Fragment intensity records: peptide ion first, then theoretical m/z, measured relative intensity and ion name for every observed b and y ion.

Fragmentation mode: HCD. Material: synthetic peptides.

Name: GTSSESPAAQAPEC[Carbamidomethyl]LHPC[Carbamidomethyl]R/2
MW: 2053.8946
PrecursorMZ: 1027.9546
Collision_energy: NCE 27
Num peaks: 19
175.119 13 y1
432.202 98 y3
569.261 29 y4
753.851 88 y13 2+
788.342 13 b9
797.367 41 y14 2+
842.376 8 y6
861.888 11 y15 2+
905.404 10 y16 2+
916.401 11 b10
948.920 8 y17 2+
987.438 31 b11
1068.471 100 y8
1139.508 52 y9
1267.567 34 y10
1338.604 31 y11
1506.694 43 y13
1593.726 18 y14
1623.707 38 b16

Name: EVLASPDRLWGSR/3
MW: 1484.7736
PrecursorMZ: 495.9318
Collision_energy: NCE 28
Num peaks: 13
175.119 2 y1
229.118 10 b2
319.172 2 y3
342.202 2 b3
387.722 7 y6 2+
445.236 1 y7 2+
493.762 49 y8 2+
505.252 2 y4
537.278 88 y9 2+
572.797 100 y10 2+
612.822 1 b11 2+
629.339 99 y11 2+
678.873 2 y12 2+

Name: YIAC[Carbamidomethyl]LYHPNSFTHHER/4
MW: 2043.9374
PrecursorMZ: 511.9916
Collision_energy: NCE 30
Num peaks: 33
175.119 11 y1
221.114 6 y3 2+
277.155 25 b2
289.643 10 y4 2+
304.162 7 y2
340.167 7 y5 2+
348.192 9 b3
375.513 4 y9 3+
421.199 11 y10 3+
441.220 27 y3
457.217 5 y7 2+
461.218 7 b7 2+
475.553 6 y11 3+
508.222 5 b4
513.248 13 y12 3+
514.239 10 y8 2+
562.765 100 y9 2+
566.592 42 y13 3+
578.279 19 y4
590.271 97 y14 3+
624.283 15 b15 3+
627.965 7 y15 3+
631.295 46 y10 2+
679.327 16 y5
712.826 37 y11 2+
769.368 60 y12 2+
826.395 4 y6
849.384 27 y13 2+
884.902 15 y14 2+
913.427 10 y7
1027.470 7 y8
1124.523 50 y9
1261.582 1 y10

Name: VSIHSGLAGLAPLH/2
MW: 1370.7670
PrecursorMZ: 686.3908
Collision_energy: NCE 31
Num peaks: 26
156.077 100 y1
187.108 4 b2
269.161 9 y2
366.214 68 y3
437.251 33 y4
468.269 3 y10 2+
503.788 2 b11 2+
524.283 11 b5
536.799 35 y11 2+
550.335 2 y5
552.314 2 b12 2+
581.304 5 b6
593.341 6 y12 2+
607.356 9 y6
636.857 6 y13 2+
678.393 8 y7
694.388 9 b7
765.425 9 b8
791.477 2 y8
822.447 10 b9
848.499 13 y9
935.531 40 y10
1006.568 28 b11
1072.590 8 y11
1103.621 2 b12
1216.705 10 b13

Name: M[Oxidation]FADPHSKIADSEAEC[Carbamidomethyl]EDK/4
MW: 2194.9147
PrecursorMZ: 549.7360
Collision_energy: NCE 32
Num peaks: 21
147.113 28 y1
262.140 35 y2
276.110 5 y4 2+
295.111 40 b2
340.631 2 y5 2+
366.148 24 b3
376.150 13 y6 2+
391.182 17 y3
481.175 72 b4
540.239 26 y14 3+
551.213 74 y4
572.590 95 y15 3+
680.256 61 y5
715.287 5 b6
741.325 27 y13 2+
751.293 100 y6
809.854 13 y14 2+
858.381 3 y15 2+
880.335 15 y7
967.367 20 y8
1153.431 4 y10

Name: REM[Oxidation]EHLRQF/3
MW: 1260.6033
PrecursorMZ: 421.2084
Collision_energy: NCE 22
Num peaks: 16
166.086 16 y1
217.097 4 b3 2+
286.151 8 b2
294.145 4 y2
350.148 88 b5 2+
350.698 34 y5 2+
406.690 19 b6 2+
433.186 9 b3
450.246 55 y3
484.740 26 b7 2+
488.737 8 y7 2+
548.769 27 b8 2+
562.229 23 b4
563.330 100 y4
699.288 8 b5
700.389 10 y5

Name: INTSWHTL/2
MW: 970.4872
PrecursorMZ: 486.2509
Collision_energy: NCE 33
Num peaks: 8
132.102 100 y1
228.134 56 b2
233.150 16 y2
370.208 63 y3
556.288 24 y4
643.320 25 y5
744.367 31 y6
858.410 55 y7

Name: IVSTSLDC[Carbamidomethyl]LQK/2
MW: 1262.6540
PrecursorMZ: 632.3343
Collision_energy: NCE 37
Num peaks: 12
147.113 17 y1
213.160 92 b2
275.171 33 y2
300.192 11 b3
388.255 31 y3
548.286 69 y4
663.313 58 y5
776.397 28 y6
863.429 52 y7
964.477 22 y8
1051.509 100 y9
1150.577 11 y10

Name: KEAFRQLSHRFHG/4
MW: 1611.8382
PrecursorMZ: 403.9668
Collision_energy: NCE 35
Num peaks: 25
213.098 36 y2
258.145 2 b2
258.638 3 y4 2+
327.167 21 y5 2+
360.167 11 y3
370.683 19 y6 2+
379.872 1 y9 3+
380.709 3 b6 2+
418.567 30 b10 3+
427.225 9 y7 2+
428.895 8 y10 3+
452.574 70 y11 3+
476.250 5 b4
491.254 6 y8 2+
495.588 100 y12 3+
516.268 24 y4
549.296 3 b9 2+
569.305 9 y9 2+
627.347 10 b10 2+
642.839 33 y10 2+
653.327 30 y5
678.358 28 y11 2+
740.359 30 y6
853.443 3 y7
981.501 3 y8

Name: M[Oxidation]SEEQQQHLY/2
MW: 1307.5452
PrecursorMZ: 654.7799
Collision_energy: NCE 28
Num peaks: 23
182.081 14 y1
235.075 100 b2
295.165 21 y2
364.117 57 b3
408.704 4 y6 2+
432.224 61 y3
473.225 4 y7 2+
493.160 29 b4
507.701 48 b8 2+
537.746 3 y8 2+
560.283 30 y4
564.243 27 b9 2+
581.262 3 y9 2+
621.218 15 b5
688.341 37 y5
749.277 8 b6
816.400 37 y6
877.336 10 b7
945.442 56 y7
1014.395 7 b8
1074.485 43 y8
1127.479 2 b9
1161.517 27 y9

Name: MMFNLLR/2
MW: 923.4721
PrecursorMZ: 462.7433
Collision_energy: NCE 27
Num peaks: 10
175.119 5 y1
263.088 17 b2
288.203 4 y2
331.703 2 y5 2+
397.223 3 y6 2+
401.287 5 y3
410.157 2 b3
515.330 18 y4
662.398 100 y5
793.439 39 y6